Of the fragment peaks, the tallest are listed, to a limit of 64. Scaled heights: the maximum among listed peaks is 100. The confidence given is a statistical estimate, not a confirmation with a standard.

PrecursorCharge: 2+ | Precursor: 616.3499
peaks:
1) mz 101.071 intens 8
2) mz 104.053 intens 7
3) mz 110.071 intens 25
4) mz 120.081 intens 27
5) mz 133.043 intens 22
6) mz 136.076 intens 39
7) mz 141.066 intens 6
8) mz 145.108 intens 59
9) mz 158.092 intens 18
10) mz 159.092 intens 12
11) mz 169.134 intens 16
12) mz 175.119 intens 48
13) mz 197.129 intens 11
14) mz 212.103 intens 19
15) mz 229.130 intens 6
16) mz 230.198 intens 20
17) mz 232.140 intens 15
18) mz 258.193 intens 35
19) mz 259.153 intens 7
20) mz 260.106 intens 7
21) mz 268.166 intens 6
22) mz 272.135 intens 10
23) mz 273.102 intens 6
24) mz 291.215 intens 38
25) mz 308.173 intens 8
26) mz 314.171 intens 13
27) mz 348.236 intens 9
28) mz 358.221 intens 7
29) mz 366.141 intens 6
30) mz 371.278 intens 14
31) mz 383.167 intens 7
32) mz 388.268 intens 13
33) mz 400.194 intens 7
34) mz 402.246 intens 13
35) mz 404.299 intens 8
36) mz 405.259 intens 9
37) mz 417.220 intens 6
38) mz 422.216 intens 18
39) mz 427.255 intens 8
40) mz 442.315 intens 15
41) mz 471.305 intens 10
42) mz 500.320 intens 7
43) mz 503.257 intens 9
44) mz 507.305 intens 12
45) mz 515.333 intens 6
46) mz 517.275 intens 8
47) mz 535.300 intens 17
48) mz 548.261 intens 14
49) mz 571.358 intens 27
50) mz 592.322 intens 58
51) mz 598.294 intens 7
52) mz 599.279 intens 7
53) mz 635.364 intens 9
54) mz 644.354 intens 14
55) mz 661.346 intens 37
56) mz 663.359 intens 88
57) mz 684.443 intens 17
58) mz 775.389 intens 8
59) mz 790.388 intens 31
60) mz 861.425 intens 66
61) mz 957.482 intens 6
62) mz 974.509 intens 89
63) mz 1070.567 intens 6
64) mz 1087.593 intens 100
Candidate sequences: {"[iTRAQ4plex]-LLAELMQNR": "99%"}
Modifications: an iTRAQ 4-plex tag on the N-terminus
Molecular formula: C50[13C]3H94N15[15N]O15S
Calculated monoisotopic mass: 1230.6876 Da
Error: -1.9 ppm
Explained intensity: 43%
Backbone bonds with an ion: 7 of 8
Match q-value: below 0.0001
Protein: Ran-binding protein 17 (Ranbp17, Q99NF8)
Location: 772-780
Organism: Mus musculus
Precursor neutral mass: 1230.685 Da
Ions assigned:
  175.119 y(1)
  417.220 y(3)
  548.261 y(4)
  661.346 y(5)
  790.388 y(6)
  861.425 y(7)
  974.509 y(8)
  258.193 b(1)
  371.278 b(2)
  442.315 b(3)
  571.358 b(4)
  684.443 b(5)
  158.092 y(1)-NH3
  272.135 y(2)-NH3
  400.194 y(3)-NH3
  957.482 y(8)-NH3
  230.198 a(1)
  314.171 int. LAE
  427.255 int. LAEL
  101.071 imm. Q
  104.053 imm. M
  145.108 intact tag

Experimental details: Organism: Mus musculus. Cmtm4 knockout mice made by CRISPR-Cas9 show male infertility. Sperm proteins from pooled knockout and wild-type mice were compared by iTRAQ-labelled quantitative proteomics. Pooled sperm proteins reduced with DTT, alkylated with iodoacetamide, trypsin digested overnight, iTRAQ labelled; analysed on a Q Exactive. Recorded for this sample: material: sperm; itraq mix: Cmtm4 knockout and wild type. Cleaved with trypsin. Spectra were acquired on Q Exactive.